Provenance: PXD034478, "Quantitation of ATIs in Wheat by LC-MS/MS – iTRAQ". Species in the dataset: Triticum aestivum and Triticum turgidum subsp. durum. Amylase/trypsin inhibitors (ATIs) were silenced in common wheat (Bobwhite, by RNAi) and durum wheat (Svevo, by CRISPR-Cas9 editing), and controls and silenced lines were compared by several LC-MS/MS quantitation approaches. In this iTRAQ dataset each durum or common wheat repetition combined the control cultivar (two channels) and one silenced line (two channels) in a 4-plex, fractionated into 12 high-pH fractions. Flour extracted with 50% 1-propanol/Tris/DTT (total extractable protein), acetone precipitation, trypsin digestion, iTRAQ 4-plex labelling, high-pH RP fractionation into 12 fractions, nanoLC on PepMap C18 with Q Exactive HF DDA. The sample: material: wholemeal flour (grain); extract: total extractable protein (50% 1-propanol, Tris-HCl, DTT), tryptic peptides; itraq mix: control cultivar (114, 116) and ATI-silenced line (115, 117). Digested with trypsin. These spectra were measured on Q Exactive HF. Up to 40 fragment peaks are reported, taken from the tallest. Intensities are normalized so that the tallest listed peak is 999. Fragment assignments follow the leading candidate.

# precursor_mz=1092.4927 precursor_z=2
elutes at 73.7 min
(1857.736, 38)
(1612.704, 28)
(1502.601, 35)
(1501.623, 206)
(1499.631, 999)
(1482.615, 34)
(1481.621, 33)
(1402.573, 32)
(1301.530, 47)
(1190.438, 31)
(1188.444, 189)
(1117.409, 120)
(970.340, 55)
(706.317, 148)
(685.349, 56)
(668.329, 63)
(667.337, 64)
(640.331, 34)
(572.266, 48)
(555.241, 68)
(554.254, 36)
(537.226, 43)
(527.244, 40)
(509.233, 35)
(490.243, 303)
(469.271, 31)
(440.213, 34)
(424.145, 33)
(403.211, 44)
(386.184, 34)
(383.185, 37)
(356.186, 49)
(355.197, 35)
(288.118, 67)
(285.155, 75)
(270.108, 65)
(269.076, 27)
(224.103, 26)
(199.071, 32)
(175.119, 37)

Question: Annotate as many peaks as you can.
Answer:
- y1+, 175.119
- y3+, 403.211
- y4+, 490.243
- y6+, 706.317
- y8+, 970.340
- y9+, 1117.409
- y10+, 1188.444
- y11+, 1301.530
- y12+, 1402.573
- y13+, 1499.631
- y14+, 1612.704
- b3+, 288.118
- b6+, 572.266
- b7+, 685.349
- y3-NH3+, 386.184
- y13-H2O+, 1481.621
- y13-NH3+, 1482.615
- b2-H2O+, 199.071
- b3-H2O+, 270.108
- b5-H2O+, 440.213
- b6-H2O+, 554.254
- b6-NH3+, 555.241
- b7-H2O+, 667.337
- b7-NH3+, 668.329
- internal-LGN, 285.155

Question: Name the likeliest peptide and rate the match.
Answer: ESALGNIPTIAFC[Methylthio]DTDSPMR (high)

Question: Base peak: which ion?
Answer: The signal at m/z 1499.631 is annotated y13+: the last 13 residues (PTIAFCDTDSPMR), charge 1+.

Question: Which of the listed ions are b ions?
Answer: b3, b6 and b7.